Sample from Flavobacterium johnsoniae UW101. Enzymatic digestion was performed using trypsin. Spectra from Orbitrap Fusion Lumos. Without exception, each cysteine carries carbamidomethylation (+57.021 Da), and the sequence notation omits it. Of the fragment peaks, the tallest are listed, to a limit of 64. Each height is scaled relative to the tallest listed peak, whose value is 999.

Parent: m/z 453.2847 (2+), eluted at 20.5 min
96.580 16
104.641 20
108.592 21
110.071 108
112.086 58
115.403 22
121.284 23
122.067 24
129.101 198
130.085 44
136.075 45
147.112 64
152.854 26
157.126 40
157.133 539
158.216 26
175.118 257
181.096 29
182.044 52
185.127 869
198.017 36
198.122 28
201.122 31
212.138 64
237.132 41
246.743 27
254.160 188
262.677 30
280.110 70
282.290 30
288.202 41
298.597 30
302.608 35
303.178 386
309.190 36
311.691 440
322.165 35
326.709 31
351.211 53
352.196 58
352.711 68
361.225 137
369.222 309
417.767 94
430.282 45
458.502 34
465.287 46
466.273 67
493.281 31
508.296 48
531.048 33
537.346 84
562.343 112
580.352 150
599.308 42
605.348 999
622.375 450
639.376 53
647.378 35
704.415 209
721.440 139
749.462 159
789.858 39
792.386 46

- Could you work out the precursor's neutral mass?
  904.555 Da, the result of (m/z minus 1.00728) times 2.

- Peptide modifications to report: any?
  No modification to report.

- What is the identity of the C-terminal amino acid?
  Arginine, i.e. R.

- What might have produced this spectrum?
  ALVPRPPR (98%)

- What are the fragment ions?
  112.086 immonium R-NH3, 157.133 a2+, 175.118 y1+, 185.127 b2+, 254.160 y2-H2O+, 303.178 y5-NH3++, 309.190 b6-NH3++, 311.691 y5++, 351.211 y3-H2O+, 352.196 y3-NH3+, 352.711 y6-NH3++, 361.225 y6++, 369.222 y3+, 417.767 y7++, 508.296 y4-NH3+, 537.346 b5+, 605.348 y5-NH3+, 622.375 y5+, 704.415 y6-NH3+, 721.440 y6+

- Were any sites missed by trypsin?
  No missed cleavages.

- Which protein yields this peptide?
  Polyribonucleotide nucleotidyltransferase (pnp, A5FJZ1), residues 702 to 709.

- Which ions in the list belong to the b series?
  b2 and b5.

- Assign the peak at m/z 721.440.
  The ion y6+ accounts for m/z 721.440: the last 6 residues (VPRPPR), charge 1+.